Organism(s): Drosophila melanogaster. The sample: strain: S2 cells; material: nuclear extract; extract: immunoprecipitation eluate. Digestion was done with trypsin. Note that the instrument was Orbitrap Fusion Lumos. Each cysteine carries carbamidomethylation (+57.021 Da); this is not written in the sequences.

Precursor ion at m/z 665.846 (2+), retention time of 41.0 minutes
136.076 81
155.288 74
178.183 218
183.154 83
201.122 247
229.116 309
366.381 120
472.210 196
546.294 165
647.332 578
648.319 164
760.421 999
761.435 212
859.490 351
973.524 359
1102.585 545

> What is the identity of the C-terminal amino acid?
That is arginine (R).

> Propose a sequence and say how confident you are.
VEENVLTLEER
P(correct): 0.99

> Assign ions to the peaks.
y4 546.294
y5 647.332
y6 760.421
y7 859.490
y8 973.524
y9 1102.585
b2 229.116
b4 472.210
a2 201.122

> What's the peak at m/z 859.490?
The peak at m/z 859.490 is assigned to y7, which represents the last 7 residues (VLTLEER), charge 1+.

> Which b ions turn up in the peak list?
b2 and b4.